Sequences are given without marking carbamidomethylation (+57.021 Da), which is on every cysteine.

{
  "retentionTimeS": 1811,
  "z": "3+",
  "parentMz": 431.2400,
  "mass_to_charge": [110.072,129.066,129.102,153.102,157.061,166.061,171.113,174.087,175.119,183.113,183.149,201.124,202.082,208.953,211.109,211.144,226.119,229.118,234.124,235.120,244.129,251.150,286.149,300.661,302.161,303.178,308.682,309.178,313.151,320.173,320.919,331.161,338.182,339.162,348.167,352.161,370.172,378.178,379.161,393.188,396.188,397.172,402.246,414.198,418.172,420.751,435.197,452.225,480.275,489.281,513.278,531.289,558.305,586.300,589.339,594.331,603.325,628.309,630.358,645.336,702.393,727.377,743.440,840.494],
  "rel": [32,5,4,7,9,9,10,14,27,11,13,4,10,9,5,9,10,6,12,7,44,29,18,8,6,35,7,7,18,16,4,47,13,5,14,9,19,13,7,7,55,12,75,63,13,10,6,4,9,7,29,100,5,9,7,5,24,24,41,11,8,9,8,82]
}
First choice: NSIHPLVEVQR
Probability: 0.99
Precursor mass error: -4.8 ppm
Explained intensity: 55%
Backbone bonds with an ion: 10 of 10
Protein match: Diphthine methyltransferase (DPH7, Q9BTV6)
Neutral mass: 1290.698 Da
Order not fixed by the main ion series: none
Interpreted peaks: 175.119 y(1); 303.178 y(2); 402.246 y(3); 531.289 y(4); 630.358 y(5); 743.440 y(6); 840.494 y(7); 420.751 y(7) 2+; 489.281 y(8) 2+; 589.339 y(10) 2+; 202.082 b(2); 452.225 b(4); 286.149 y(2)-NH3; 513.278 y(4)-H2O; 480.275 y(8)-H2O 2+; 435.197 b(4)-NH3; 645.336 b(6)-NH3; 174.087 a(2); 183.113 int(SI-H2O); 183.149 int(PL-CO); 201.124 int(SI); 211.109 int(VE-H2O); 211.144 int(PL); 229.118 int(VE); 235.120 int(HP); 251.150 int(IH); 320.173 int(SIH-H2O); 338.182 int(SIH); 110.072 immonium H

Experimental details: Biological source: Homo sapiens. The technique used to fragment the peptides was HCD.